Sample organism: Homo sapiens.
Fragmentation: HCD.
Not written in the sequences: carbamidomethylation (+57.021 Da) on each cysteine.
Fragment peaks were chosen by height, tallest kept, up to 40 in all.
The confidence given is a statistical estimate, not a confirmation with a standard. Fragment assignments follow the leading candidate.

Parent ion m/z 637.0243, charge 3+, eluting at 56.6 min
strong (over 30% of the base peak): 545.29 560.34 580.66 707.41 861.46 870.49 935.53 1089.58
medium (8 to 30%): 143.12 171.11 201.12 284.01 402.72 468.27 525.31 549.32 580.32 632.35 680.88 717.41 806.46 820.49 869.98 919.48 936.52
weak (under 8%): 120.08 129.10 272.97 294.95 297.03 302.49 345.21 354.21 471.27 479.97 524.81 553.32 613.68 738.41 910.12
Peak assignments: 560.34 -> y5+, 707.41 -> y6+, 354.21 -> y6++, 820.49 -> y7+, 935.53 -> y8+, 468.27 -> y8++, 524.81 -> y9++, 553.32 -> y10++, 632.35 -> y12++, 680.88 -> y13++, 869.98 -> y17++, 580.32 -> y17+++, 171.11 -> b2+, 549.32 -> b6+, 717.41 -> b8+, 402.72 -> b9++, 861.46 -> b10+, 1089.58 -> b12+, 545.29 -> b12++, 129.10 -> y1-H2O+, 143.12 -> a2+, 120.08 -> Imm-F, 580.66 -> y17+++ isotope
Candidate peptides:
1. AVGAHLPASGLDIFGDLKK	99%
Monoisotopic mass: 1908.0469 Da
Precursor mass error: +2.2 ppm
Matched intensity: 75%
Backbone bonds with an ion: 10 of 18
Protein's organism: Homo sapiens
Neutral mass: 1908.051 Da
Order not shown by the fragments: A1-V2, G3-L6, G15-K19